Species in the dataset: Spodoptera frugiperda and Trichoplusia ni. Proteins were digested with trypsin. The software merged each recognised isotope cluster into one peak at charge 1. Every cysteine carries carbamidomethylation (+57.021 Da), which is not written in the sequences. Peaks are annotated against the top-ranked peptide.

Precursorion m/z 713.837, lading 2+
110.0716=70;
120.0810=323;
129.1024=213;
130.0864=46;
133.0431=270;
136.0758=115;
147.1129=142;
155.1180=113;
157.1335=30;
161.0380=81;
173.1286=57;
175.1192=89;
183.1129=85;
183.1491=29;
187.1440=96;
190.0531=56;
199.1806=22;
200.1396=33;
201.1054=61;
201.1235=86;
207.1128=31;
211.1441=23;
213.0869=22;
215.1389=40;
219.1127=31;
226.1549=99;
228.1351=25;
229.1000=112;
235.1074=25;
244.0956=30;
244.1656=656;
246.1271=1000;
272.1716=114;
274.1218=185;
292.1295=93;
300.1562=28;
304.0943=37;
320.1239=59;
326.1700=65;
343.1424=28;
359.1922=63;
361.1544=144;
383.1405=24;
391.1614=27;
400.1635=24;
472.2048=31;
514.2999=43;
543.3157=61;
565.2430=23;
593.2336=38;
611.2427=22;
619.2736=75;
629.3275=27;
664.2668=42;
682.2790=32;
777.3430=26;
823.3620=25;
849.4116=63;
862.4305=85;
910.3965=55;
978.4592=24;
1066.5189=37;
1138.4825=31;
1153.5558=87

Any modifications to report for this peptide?
Nope.

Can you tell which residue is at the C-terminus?
K, that is, lysine.

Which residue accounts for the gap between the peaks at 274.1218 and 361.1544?
The step is 87.0326; serine (S) has residue mass 87.0320 and matches it.

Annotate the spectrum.
y1	147.1129
y2	244.1656
y3	359.1922
y5	543.3157
y8	862.4305
y10	1066.5189
y11	1153.5558
b2	274.1218
b3	361.1544
b5	565.2430
y1-H2O	129.1024
y1-NH3	130.0864
y2-H2O	226.1549
b3-H2O	343.1424
b4-H2O	400.1635
a1	133.0431
a2	246.1271
int. LS-CO	173.1286
int. LS-H2O	183.1129
int. LS	201.1235
int. DP	213.0869
int. SGF	292.1295
int. DAL	300.1562
int. FGD	320.1239
int. LDP	326.1700
int. FGDA	391.1614
imm. F	120.0810

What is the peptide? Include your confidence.
1. CLSGFFGDALDPK, secure

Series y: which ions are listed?
y1, y2, y3, y5, y8, y10 and y11.